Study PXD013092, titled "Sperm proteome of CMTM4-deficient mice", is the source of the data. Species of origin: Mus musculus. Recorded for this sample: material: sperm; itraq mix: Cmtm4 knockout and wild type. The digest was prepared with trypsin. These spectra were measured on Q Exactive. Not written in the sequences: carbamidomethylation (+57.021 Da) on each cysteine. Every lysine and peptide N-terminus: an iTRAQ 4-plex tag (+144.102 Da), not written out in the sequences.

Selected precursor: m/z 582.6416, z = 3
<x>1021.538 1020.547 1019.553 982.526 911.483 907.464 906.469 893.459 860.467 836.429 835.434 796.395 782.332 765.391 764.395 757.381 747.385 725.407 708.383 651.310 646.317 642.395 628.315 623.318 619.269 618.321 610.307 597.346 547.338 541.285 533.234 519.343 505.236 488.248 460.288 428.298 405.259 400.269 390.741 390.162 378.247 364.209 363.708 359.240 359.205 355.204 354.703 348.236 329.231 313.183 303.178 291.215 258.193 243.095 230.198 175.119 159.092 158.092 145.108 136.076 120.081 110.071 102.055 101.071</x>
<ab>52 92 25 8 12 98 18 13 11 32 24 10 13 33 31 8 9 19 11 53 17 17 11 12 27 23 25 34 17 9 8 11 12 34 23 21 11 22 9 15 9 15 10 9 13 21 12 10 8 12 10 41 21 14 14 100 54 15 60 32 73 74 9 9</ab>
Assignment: VDEYLAWQHTALR (0.99)
Mods: only the fixed ones | Chemical formula: C77[13C]3H120N21[15N]O22 | Matched intensity: 40% | Bond coverage: 10 of 12 | Neutral mass: 1744.903 Da | Order not fixed by the main ion series: V1-D2, A11-L12
Labelled peaks: y1 = 175.119, y3 = 359.240, y4 = 460.288, y5 = 597.346, y6 = 725.407, y7 = 911.483, y8 = 982.526, b2 = 359.205, b3 = 488.248, b4 = 651.310, b5 = 764.395, b6 = 835.434, y1-NH3 = 158.092, y6-NH3 = 708.383, a4 = 623.318, immonium Q = 101.071, immonium E = 102.055, immonium H = 110.071, immonium Y = 136.076, immonium W = 159.092, whole tag = 145.108